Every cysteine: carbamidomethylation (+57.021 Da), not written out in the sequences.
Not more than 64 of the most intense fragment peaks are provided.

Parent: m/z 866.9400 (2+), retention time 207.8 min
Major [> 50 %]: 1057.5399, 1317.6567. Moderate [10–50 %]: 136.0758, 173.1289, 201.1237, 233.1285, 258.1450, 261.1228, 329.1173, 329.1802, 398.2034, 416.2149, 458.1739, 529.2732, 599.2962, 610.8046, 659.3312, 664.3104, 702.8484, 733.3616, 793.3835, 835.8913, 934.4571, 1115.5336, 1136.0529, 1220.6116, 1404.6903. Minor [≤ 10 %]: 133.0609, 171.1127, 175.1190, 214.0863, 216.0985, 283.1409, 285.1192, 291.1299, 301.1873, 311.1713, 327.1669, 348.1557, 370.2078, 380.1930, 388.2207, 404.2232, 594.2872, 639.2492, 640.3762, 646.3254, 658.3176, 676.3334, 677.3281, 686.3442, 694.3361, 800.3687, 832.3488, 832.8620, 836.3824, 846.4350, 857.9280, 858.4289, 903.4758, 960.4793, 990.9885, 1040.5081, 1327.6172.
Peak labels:
175.1190 → y1 +R
404.2232 → y3 +QT
646.3254 → y5 +NQ
733.3616 → y6 +S
846.4350 → y7 +L
960.4793 → y8 +N
1057.5399 → y9 +P
529.2732 → y9++
1220.6116 → y10 +Y
610.8046 → y10++
1317.6567 → y11 +P
659.3312 → y11++
1404.6903 → y12 +S
702.8484 → y12++
201.1237 → b2 +SL
258.1450 → b3 +G
329.1802 → b4 +A
416.2149 → b5 +S
676.3334 → b7 +PY
1040.5081 → y9-NH3
694.3361 → y12-NH3++
311.1713 → b4-H2O
398.2034 → b5-H2O
658.3176 → b7-H2O
173.1289 → a2
301.1873 → a4
388.2207 → a5
857.9280 → parent-H2O++
858.4289 → parent-NH3++
171.1127 → internal-LG
216.0985 → internal-GAS
233.1285 → internal-PY-CO
261.1228 → internal-PY
348.1557 → internal-SPY
136.0758 → immonium Y
Best hit: SLGASPYPNLSNQQTR, 99%
Modifications: none; Molecular formula: C73H117N23O26; Precursor error: +6.6 ppm; Share of listed intensity explained: 67%; Protein: Tyrosine-protein kinase Fes/Fps (FES, P07332); Organism: Homo sapiens; Precursor neutral mass: 1731.865 Da; Stretches of unproven order: S1-L2, N12-Q13, Q14-T15

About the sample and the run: The sample derives from Homo sapiens. Conditions of this sample: extract: multidrug inhibitor bead kinase enrichment; method: 2 m monolithic silica-C18 column, Q Exactive. These are HCD spectra.